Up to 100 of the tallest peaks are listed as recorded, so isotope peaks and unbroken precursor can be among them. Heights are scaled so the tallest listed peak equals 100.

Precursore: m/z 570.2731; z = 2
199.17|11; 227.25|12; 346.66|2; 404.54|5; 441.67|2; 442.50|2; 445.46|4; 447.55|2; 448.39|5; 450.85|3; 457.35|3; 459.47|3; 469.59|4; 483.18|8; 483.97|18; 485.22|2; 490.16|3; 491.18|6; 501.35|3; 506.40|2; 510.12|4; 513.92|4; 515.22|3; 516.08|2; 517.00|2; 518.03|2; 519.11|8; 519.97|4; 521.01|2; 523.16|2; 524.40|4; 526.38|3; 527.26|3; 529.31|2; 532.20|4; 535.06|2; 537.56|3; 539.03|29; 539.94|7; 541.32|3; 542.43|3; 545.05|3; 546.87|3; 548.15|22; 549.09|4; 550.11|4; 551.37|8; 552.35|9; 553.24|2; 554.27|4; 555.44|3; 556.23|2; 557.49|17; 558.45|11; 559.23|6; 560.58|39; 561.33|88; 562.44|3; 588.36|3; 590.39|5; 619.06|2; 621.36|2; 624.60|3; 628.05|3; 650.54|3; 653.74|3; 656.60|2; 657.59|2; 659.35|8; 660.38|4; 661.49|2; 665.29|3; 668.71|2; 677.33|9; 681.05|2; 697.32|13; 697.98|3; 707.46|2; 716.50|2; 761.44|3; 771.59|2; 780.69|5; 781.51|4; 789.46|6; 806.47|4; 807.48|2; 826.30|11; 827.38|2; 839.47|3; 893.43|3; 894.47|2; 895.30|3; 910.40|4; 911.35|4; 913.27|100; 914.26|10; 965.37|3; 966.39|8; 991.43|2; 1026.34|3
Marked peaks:
677.33	y7
826.30	y8 +C[Methylthio]
913.27	y9 +S
1026.34	y10 +L
227.25	b2 +LL
621.36	b6
659.35	y7-H2O
895.30	y9-H2O
532.20	b5-H2O
199.17	a2
561.33	p-H2O^2+
827.38	y8 iso1
914.26	y9 iso1
Best candidate: LLSC[Methylthio]SADGTVK
ID confidence: confident
PTMs: methylthio (MMTS) blocking on C4
Theoretical neutral mass: 1138.5362 Da
Taxon: Bemisia tabaci

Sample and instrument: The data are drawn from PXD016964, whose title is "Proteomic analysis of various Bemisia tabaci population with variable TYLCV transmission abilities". The origin of the sample is Bemisia tabaci. Sample details: material: whole adult insects; medium: cotton seedlings. The sample was digested using trypsin. The mass spectrometer was LTQ Orbitrap Velos. Fragments were measured at unit resolution, so match them within 0.5 m/z.